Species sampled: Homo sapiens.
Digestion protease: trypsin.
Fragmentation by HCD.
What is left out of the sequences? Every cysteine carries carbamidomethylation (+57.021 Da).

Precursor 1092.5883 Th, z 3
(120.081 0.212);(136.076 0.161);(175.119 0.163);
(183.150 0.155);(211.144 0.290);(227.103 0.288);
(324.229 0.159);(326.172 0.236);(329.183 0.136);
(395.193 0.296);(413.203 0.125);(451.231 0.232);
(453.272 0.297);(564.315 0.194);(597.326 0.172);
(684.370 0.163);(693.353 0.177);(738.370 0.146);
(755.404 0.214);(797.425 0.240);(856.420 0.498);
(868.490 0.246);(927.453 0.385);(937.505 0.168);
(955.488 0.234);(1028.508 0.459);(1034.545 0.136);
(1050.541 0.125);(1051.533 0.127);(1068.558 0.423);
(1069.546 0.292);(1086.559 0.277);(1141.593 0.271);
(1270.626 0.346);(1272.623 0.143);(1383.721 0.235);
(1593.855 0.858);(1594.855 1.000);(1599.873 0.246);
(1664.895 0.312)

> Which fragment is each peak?
- y1, 175.119
- y3, 451.231
- y4, 564.315
- y5, 693.353
- y6, 856.420
- y7, 927.453
- y8, 1028.508
- y9, 1141.593
- y10, 1270.626
- y11, 1383.721
- y13, 1593.855
- y13^2, 797.425
- y14, 1664.895
- b4, 329.183
- b7, 684.370
- b8, 755.404
- b9, 868.490
- b11, 1086.559
- b8-NH3, 738.370
- b10-H2O, 937.505
- b11-H2O, 1068.558
- b11-NH3, 1069.546
- PL-CO internal, 183.150
- PL internal, 211.144
- PE internal, 227.103
- PLL internal, 324.229
- PEV internal, 326.172
- PEVS internal, 413.203
- PLLE internal, 453.272
- PEVSIA internal, 597.326
- imm(F), 120.081
- imm(Y), 136.076
- y13+i, 1594.855

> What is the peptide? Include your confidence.
AASVINQALSMPEVSIAPLLELTAYEIFER
Estimated probability: 0.90

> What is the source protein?
Nucleolar complex protein 4 homolog (NOC4L, Q9BVI4), residues 452 to 481.

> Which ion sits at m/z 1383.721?
Assignment for m/z 1383.721: y11, i.e. the last 11 residues (LELTAYEIFER), charge 1+.